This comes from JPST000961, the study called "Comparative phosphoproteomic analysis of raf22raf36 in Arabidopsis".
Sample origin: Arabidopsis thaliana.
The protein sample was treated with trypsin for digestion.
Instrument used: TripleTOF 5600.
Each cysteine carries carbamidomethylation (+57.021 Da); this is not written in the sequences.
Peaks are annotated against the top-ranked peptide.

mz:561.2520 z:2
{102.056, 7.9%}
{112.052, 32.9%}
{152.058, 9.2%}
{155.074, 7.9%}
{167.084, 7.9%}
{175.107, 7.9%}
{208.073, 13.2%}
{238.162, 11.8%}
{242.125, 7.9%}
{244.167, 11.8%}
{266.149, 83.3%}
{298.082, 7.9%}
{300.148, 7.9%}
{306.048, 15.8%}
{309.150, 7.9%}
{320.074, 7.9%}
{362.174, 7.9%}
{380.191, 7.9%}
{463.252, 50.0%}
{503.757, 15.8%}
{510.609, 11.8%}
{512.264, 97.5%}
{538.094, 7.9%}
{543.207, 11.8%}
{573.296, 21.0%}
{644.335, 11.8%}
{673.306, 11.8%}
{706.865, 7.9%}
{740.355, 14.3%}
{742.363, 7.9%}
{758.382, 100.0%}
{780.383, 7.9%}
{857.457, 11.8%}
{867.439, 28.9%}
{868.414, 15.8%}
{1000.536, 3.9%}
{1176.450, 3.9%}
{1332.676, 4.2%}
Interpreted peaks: y2 +PK (244.167) | y5 +NQS (573.296) | y6 +A (644.335) | y7 +N (758.382) | y8 +V (857.457) | y7-18 (740.355) | b2-98 (167.084) | b3-98 (266.149) | b4-98 (380.191) | prec-98^2 (512.264)
Call: S(+79.97)PVNANQSPK (prob. 99%)
Modifications: phosphorylation on S1
Formula: C43H73N14O19P
Calculated monoisotopic mass: 1120.4914 Da
Error: -1.7 ppm
Bonds covered: 5 of 9
Residues the ladder does not order: S1-P2, N6-S8, P9-K10